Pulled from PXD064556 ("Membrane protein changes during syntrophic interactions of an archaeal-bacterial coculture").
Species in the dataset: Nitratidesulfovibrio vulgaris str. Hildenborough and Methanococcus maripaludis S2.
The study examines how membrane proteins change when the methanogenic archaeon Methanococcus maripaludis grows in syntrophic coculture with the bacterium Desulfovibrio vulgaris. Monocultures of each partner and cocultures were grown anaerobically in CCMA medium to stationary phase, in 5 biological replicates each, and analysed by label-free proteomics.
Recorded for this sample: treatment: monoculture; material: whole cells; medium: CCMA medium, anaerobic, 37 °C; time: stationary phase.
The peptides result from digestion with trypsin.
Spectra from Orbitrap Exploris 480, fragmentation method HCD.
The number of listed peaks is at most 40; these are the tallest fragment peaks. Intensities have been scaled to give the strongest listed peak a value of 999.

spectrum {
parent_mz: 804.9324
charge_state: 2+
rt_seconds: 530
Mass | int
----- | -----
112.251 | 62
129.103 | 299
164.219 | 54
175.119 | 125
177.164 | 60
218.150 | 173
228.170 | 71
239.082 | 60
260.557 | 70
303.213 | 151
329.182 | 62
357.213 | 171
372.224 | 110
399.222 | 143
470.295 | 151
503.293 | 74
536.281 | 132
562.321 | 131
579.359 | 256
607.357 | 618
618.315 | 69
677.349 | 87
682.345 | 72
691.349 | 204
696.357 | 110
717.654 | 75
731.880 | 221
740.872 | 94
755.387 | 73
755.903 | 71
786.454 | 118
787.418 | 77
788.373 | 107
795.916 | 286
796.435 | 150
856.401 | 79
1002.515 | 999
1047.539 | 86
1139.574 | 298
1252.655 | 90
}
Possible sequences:
1. VKEIHPLDDSKEAK (99%)
PTMs: none
Molecular formula: C70H117N19O24
Error: -1.0 ppm
Backbone bonds with an ion: 9 of 13
Order taken from the database: P6-D8, S10-E12
Fragment annotation: 218.150 y2, 562.321 y5, 677.349 y6, 1002.515 y9, 1139.574 y10, 1252.655 y11, 691.349 y12++, 755.387 y13++, 228.170 b2, 357.213 b3, 470.295 b4, 607.357 b5, 1047.539 b9, 696.357 b12++, 731.880 b13++, 129.103 y1-H2O, 329.182 y3-H2O, 618.315 y11-NH3++, 682.345 y12-H2O++, 579.359 a5, 795.916 parent-H2O++, 796.435 parent-NH3++